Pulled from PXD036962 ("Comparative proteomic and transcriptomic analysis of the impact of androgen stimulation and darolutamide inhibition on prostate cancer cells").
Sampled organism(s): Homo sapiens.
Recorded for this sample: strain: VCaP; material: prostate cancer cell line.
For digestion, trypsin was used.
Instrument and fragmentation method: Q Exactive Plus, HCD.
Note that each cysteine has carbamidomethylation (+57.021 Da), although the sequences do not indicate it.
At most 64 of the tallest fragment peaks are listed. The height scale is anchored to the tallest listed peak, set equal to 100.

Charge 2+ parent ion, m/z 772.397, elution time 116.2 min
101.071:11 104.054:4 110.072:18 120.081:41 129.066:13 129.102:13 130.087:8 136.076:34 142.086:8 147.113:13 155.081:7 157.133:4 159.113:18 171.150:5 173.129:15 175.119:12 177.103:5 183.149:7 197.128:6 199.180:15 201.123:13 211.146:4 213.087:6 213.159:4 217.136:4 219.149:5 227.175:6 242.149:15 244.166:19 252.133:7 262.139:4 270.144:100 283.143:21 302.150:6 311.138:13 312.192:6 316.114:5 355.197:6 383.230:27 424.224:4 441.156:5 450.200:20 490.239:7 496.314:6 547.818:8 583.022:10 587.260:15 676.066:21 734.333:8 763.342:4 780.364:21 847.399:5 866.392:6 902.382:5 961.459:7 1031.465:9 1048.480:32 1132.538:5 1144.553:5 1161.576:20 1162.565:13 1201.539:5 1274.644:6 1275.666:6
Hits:
1. (+27.99)-LQLLSNLFHGMDK, 0.85
2. something else, 0.15
Chemical formula: C69H110N18O20S
Calculated monoisotopic mass: 1542.7864 Da
Share of listed intensity explained: 58%
Bond coverage: 11 of 12
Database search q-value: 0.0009
Protein match: Eukaryotic translation initiation factor 3 subunit M (EIF3M, Q7L2H7)
Neutral mass: 1542.779 Da
Fragment annotation: 101.071 (Imm-Q), 104.054 (Imm-M), 110.072 (Imm-H), 120.081 (Imm-F), 129.102 (y_1-H2O), 130.087 (y_1-NH3), 142.086 (b_1), 147.113 (y_1), 173.129 (internal LS-CO), 199.180 (internal LL-CO), 201.123 (internal LS), 227.175 (internal LL), 242.149 (a_2), 252.133 (b_2-H2O), 262.139 (y_2), 270.144 (b_2), 383.230 (b_3), 441.156 (internal HGMD), 450.200 (y_4), 496.314 (b_4), 587.260 (y_5), 734.333 (y_6), 847.399 (y_7), 961.459 (y_8), 1031.465 (y_9-NH3), 1048.480 (y_9), 1144.553 (y_10-NH3), 1161.576 (y_10), 1274.644 (y_11)